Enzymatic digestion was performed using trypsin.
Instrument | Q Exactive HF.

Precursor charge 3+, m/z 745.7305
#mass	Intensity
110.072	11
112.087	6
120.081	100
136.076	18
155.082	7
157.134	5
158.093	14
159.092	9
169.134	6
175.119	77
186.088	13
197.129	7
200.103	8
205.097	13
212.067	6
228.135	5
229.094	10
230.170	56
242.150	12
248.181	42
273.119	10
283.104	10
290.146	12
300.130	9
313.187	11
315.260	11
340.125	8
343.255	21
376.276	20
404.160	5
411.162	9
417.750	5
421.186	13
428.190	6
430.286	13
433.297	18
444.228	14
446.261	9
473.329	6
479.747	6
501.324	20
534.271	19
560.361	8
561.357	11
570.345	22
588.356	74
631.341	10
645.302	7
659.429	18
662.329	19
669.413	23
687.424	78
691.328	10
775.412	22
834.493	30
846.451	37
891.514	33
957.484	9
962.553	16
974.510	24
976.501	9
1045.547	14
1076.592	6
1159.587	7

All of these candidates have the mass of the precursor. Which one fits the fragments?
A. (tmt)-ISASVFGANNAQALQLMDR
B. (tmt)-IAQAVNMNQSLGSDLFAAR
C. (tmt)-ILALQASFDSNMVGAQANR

Option A: (tmt)-ISASVFGANNAQALQLMDR. b and y ions matched to peaks: 19 for A, 2 for B and 2 for C.

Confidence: secure, 99%
Annotation: immonium F at 120.081; b5 at 687.424; y1 at 175.119; b4 at 588.356; intact tag at 230.170; y7 at 846.451; b7 at 891.514; b6 at 834.493; y8 at 974.510; b5-H2O at 669.413; b4-H2O at 570.345; y6 at 775.412; b1 at 343.255; b3 at 501.324; y4 at 534.271; y5 at 662.329; a5 at 659.429; b8 at 962.553; y9 at 1045.547; y1-NH3 at 158.093; y3 at 421.186; internal FG at 205.097; b2 at 430.286; internal AN at 186.088; internal LQ at 242.150; y2 at 290.146; internal QAL at 313.187; a1 at 315.260; internal NN at 229.094; y2-NH3 at 273.119; y8-NH3 at 957.484; internal ANN at 300.130; internal AQ at 200.103; a4 at 560.361; y5-NH3 at 645.302; y10 at 1159.587; immonium R-NH3 at 112.087; internal NNAQ at 428.190; b9 at 1076.592; a3 at 473.329; y3-NH3 at 404.160